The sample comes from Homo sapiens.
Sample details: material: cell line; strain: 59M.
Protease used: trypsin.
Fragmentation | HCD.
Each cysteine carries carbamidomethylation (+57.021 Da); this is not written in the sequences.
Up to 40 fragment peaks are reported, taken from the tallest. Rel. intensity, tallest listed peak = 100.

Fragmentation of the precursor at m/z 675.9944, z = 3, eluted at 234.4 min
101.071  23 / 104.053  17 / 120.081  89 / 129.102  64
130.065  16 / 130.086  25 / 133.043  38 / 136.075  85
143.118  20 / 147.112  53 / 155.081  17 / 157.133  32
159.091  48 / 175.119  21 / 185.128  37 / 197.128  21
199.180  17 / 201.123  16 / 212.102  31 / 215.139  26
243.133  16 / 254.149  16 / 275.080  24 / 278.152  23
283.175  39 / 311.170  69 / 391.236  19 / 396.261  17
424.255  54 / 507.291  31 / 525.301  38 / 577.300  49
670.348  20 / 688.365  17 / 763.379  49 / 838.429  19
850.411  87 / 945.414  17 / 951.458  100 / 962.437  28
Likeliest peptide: PGGVLTYCNLTSWGELMK [almost certain, 99%]
Formula: C90H140N22O27S2; Precursor error: -4.2 ppm; Share of listed intensity explained: 79%; Bond coverage: 14 of 17; Taxon: Homo sapiens; Neutral mass: 2024.961 Da
Annotation:
104.053 imm M
129.102 y1-H2O
130.086 y1-NH3
133.043 imm C(cam)
136.075 imm Y
147.112 y1
155.081 b2
159.091 imm W
197.128 internal-LT-H2O
212.102 b3
215.139 internal-LT
243.133 internal-EL
275.080 internal-CN
278.152 y2
283.175 a4
311.170 b4
391.236 y3
396.261 a5
424.255 b5
507.291 b6-H2O
525.301 b6
577.300 y5
670.348 b7-H2O
688.365 b7
763.379 y6
850.411 y7
945.414 b9-NH3
951.458 y8
962.437 b9